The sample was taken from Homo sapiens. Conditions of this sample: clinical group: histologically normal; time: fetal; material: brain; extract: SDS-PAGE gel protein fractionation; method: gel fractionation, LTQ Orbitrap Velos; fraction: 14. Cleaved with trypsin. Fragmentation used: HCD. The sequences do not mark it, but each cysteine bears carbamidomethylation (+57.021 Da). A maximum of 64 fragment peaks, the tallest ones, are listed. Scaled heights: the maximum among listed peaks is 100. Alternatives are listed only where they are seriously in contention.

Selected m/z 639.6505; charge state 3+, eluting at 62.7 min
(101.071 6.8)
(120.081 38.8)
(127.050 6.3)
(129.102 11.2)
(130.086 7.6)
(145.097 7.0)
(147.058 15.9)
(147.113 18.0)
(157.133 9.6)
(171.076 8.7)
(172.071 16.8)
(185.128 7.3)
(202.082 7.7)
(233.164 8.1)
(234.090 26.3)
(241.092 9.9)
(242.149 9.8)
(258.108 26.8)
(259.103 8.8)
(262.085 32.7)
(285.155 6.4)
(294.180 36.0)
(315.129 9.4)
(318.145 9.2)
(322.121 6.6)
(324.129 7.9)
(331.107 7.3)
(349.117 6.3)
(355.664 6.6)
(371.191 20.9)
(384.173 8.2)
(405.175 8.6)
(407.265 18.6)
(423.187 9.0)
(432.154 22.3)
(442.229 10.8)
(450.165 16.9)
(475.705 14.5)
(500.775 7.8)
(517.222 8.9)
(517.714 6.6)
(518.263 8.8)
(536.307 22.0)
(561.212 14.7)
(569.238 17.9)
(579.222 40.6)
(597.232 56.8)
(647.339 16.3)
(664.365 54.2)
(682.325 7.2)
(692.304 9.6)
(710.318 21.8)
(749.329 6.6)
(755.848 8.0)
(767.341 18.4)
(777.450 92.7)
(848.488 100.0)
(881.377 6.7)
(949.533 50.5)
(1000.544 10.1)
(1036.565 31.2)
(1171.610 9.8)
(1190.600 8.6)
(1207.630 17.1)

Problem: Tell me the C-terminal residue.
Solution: The residue is lysine (K).

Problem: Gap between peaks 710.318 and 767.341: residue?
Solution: The spacing of 57.023 matches glycine (G), whose residue mass is 57.021.

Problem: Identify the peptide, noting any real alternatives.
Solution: (carb)-M(ox)ASTFIGNSTAIQELFK
Match probability: 0.99

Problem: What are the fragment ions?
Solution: 101.071 (imm. Q), 120.081 (imm. F), 129.102 (y1-H2O), 130.086 (y1-NH3), 147.113 (y1), 157.133 (int(AI-CO)), 172.071 (int(GN)), 185.128 (int(AI)), 202.082 (int(NS)), 234.090 (a2), 241.092 (int(GNS-H2O)), 242.149 (int(IQ)), 258.108 (int(QE)), 259.103 (int(GNS)), 262.085 (b2), 285.155 (int(IGN)), 294.180 (y2), 331.107 (b3-H2O), 349.117 (b3), 371.191 (int(IQE)), 407.265 (y3), 432.154 (b4-H2O), 442.229 (int(AIQE)), 450.165 (b4), 518.263 (int(QELF)), 536.307 (y4), 569.238 (a5), 579.222 (b5-H2O), 597.232 (b5), 647.339 (y5-NH3), 664.365 (y5), 682.325 (a6), 692.304 (b6-H2O), 710.318 (b6), 749.329 (b7-H2O), 767.341 (b7), 777.450 (y6), 848.488 (y7), 881.377 (b8), 949.533 (y8), 1036.565 (y9), 1190.600 (y11-NH3), 1207.630 (y11)

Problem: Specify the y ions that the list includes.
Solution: y1, y2, y3, y4, y5, y6, y7, y8, y9 and y11.

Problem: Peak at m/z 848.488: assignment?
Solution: The ion at m/z 848.488 is y7, corresponding to the last 7 residues (AIQELFK), charge 1+.

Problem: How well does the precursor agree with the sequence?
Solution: The computed m/z is 639.6523; the error is therefore -2.8 ppm.